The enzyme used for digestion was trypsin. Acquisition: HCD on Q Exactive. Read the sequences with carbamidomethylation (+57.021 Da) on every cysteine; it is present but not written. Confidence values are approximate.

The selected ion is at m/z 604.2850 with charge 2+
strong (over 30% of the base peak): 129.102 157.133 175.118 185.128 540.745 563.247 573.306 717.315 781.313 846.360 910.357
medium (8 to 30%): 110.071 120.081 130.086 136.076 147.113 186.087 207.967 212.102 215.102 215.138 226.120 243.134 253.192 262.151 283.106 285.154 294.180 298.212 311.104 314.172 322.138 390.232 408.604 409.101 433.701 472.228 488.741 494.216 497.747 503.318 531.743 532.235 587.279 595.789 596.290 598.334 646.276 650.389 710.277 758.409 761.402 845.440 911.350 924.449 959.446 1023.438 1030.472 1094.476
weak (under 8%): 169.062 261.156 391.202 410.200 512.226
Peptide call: IALEAM[+15.9949]GDESR
Certainty: 99%
Elemental formula: C48H82N14O20S | Monoisotopic mass: 1206.5551 Da | Backbone bonds with an ion: 8 of 10 | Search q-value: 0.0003 | Residues whose order the peaks leave open: G7-E9
Marked peaks:
  175.12 y1
  262.15 y2
  563.25 y5
  710.28 y6
  781.31 y7
  910.36 y8
  1023.44 y9
  512.23 y9²⁺
  1094.48 y10
  185.13 b2
  298.21 b3
  646.28 y6-CH4SO
  717.32 y7-CH4SO
  846.36 y8-CH4SO
  959.45 y9-CH4SO
  1030.47 y10-CH4SO
  157.13 a2
  314.17 internal ALE